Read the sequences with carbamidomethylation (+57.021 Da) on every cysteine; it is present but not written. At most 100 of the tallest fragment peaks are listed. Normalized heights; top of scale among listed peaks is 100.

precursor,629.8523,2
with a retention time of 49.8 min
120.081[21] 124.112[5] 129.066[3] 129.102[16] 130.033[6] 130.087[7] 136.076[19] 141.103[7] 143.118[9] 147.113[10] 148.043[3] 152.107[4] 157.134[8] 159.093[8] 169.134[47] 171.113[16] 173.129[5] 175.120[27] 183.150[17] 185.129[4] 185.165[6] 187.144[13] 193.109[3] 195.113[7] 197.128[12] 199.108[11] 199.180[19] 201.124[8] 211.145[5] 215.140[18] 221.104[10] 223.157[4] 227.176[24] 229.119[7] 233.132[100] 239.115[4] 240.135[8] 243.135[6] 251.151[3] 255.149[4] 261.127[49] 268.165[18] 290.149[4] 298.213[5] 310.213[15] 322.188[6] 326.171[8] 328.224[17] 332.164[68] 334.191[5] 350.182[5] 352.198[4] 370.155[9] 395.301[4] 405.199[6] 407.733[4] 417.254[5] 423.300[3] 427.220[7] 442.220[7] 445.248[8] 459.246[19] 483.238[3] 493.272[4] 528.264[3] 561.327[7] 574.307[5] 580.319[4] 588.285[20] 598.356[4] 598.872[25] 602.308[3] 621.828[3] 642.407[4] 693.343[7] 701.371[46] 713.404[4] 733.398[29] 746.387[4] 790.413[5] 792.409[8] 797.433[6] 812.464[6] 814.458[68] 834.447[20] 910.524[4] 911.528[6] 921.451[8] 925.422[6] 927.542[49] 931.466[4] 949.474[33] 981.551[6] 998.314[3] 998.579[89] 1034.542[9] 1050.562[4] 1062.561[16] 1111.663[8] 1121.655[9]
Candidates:
1. M[Oxidation]IAILLEHFR	firm, 99%
Mass error: -0.3 ppm; Share of listed intensity explained: 54%; Backbone bonds with an ion: 9 of 9; Neutral mass: 1257.690 Da; Stretches of unproven order: none
Peaks accounted for:
mz,ion
233.132,a_2
998.579,y_8
814.458,y_6
332.164,b_3
927.542,y_7
261.127,b_2
701.371,y_5
175.120,y_1
227.176,int. IL
120.081,immonium F
588.285,y_4
459.246,y_3
199.180,int. IL-CO
268.165,b_3-CH4SO
215.140,int. LE-CO
197.128,b_2-CH4SO
157.134,int. IA-CO
1111.663,y_9
445.248,b_4
442.220,y_3-NH3
322.188,y_2
981.551,y_8-NH3
797.433,y_6-NH3
243.135,int. LE
298.213,int. IAI
417.254,a_4
185.129,int. IA
407.733,y_6 2+

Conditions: Sample conditions: organism: Metallosphaera javensis; material: whole cells; treatment: none (host monoculture). The digesting enzyme was trypsin. Peptides were fragmented with HCD and the spectra were recorded on Orbitrap Exploris 480.